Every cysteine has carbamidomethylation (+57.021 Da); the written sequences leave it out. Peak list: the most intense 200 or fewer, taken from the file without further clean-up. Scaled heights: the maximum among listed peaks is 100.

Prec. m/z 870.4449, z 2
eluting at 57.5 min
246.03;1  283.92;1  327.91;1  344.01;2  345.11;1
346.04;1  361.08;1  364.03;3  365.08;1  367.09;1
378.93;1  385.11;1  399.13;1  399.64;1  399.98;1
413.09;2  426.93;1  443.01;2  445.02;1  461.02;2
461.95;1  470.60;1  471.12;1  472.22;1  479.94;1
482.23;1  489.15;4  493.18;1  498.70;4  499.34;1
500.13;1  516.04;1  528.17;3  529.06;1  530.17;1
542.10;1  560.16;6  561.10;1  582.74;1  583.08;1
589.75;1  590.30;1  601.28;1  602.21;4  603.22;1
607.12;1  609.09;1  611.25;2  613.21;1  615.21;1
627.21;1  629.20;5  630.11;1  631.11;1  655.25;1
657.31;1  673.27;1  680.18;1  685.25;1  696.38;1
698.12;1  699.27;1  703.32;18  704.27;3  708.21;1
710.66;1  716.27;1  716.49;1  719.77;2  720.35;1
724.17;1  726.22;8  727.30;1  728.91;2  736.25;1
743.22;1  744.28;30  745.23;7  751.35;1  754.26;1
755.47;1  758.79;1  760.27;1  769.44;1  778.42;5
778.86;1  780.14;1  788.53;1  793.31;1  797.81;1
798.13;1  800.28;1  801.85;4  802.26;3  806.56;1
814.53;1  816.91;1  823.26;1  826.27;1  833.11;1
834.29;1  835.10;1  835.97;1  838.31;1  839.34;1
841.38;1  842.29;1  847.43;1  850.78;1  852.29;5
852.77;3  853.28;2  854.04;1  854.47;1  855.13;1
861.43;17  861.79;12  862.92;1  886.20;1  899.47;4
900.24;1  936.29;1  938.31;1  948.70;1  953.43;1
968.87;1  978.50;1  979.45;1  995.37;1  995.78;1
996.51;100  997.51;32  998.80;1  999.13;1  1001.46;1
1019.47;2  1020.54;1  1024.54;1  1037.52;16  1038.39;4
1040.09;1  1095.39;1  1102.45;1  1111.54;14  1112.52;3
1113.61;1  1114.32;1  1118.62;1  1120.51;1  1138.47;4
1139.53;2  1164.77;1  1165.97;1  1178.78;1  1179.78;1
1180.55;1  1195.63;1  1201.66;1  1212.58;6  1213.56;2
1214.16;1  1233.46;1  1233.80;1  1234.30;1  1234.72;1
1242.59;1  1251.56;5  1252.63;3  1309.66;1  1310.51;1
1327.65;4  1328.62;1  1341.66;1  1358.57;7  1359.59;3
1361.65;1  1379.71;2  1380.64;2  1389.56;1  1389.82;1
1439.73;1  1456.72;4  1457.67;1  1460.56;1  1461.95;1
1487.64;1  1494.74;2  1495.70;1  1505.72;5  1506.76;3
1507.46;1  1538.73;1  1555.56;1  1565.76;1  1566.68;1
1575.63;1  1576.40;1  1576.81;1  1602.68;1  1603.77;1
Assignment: AIVEDTDPPVTLQDAR
Conf.: high, 99%
Modified residues: none
Calculated monoisotopic mass: 1738.8737 Da
Precursor error: +0.9 ppm
Residues whose order the peaks leave open: A1-I2, D14-R16
Peaks accounted for:
489.15,y4
498.70,y9(2+)
528.17,b5
529.06,b5 13C
602.21,y5
603.22,y5 13C
611.25,b6-H2O
629.20,b6
630.11,b6 13C
703.32,y6
704.27,y6 13C
726.22,b7-H2O
727.30,b7-H2O 13C
744.28,b7
745.23,b7 13C
778.42,y14(2+)
802.26,y7
861.43,parent-H2O(2+)
899.47,y8
996.51,y9
997.51,y9 13C
1037.52,b10
1038.39,b10 13C
1111.54,y10
1112.52,y10 13C
1138.47,b11
1139.53,b11 13C
1212.58,y11
1213.56,y11 13C
1251.56,b12
1252.63,b12 13C
1327.65,y12
1328.62,y12 13C
1379.71,b13
1380.64,b13 13C
1456.72,y13
1457.67,y13 13C

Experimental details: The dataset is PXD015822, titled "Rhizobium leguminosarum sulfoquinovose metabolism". Biological source: Rhizobium cf. leguminosarum. Recorded for this sample: material: whole cell lysate; treatment: sulfoquinovose. The enzyme used for digestion was trypsin. MS instrument: LTQ Orbitrap Elite | fragmentation: CID. Fragment m/z values are accurate only to about 0.5.